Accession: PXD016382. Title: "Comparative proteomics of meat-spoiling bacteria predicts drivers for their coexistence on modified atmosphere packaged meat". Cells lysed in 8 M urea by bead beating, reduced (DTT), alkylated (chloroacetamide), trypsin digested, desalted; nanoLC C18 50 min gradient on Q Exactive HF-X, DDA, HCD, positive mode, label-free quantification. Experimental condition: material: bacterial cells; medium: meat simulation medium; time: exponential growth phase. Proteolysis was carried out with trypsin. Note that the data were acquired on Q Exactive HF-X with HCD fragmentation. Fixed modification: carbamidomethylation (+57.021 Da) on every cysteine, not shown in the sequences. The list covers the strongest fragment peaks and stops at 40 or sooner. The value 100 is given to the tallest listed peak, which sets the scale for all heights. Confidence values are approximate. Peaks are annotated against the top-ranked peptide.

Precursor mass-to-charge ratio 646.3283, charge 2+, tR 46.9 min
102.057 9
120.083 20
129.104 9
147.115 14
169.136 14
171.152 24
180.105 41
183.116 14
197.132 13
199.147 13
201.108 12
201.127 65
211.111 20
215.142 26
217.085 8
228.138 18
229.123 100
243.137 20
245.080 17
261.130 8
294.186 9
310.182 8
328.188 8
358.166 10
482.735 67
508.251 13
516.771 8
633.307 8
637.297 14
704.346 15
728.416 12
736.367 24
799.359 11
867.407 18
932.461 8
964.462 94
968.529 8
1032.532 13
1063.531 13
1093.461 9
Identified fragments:
147.115: y1
508.251: y4
637.297: y5
736.367: y6
867.407: y7
964.462: y8
482.735: y8++
1063.531: y9
229.123: b2
328.188: b3
129.104: y1-H2O
211.111: b2-H2O
310.182: b3-H2O
102.057: a1
201.127: a2
169.136: int(VP-CO)
171.152: int(VV-CO)
197.132: int(VP)
199.147: int(VV)
Putative peptide: EVVPMVETMEK, probability 0.99
Theoretical neutral mass: 1290.6200 Da
Matched intensity: 65%
Backbone bonds with an ion: 7 of 10
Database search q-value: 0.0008
Observed mass: 1290.642 Da